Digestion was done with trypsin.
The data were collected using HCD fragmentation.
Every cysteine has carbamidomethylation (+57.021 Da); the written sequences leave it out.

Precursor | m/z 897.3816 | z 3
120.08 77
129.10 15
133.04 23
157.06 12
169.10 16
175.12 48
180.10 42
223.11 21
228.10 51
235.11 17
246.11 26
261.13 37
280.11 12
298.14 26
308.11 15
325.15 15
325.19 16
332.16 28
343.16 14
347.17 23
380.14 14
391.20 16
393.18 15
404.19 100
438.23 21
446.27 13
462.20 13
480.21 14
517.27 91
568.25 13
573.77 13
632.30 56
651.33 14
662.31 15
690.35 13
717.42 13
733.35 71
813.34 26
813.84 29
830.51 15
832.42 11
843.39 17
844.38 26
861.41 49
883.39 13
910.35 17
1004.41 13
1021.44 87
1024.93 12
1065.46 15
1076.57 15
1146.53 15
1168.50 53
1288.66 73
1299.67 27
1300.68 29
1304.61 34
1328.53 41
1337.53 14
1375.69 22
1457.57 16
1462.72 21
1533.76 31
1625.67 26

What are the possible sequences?
SSAFSPLGGCTPAECFCQTDIGGDR - firm

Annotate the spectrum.
F immonium	120.08
C(cam) immonium	133.04
b(2)-H2O	157.06
internal-PA	169.10
y(1)	175.12
b(3)-H2O	228.10
internal-FS	235.11
b(3)	246.11
internal-CF-CO	280.11
internal-PAE	298.14
internal-CF	308.11
internal-PLGG	325.19
internal-DIGG	343.16
y(3)	347.17
b(4)	393.18
y(4)	404.19
b(5)-H2O	462.20
b(5)	480.21
y(5)	517.27
y(6)	632.30
b(7)	690.35
y(7)	733.35
y(14)^2	813.34
y(14)^2 M+1	813.84
y(8)-H2O	843.39
y(8)-NH3	844.38
y(8)	861.41
y(9)-NH3	1004.41
y(9)	1021.44
b(11)	1065.46
y(10)	1168.50
y(11)	1328.53
y(12)	1457.57
y(14)	1625.67

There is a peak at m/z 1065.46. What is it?
m/z 1065.46 represents b(11), namely the first 11 residues (SSAFSPLGGCT), charge 1+.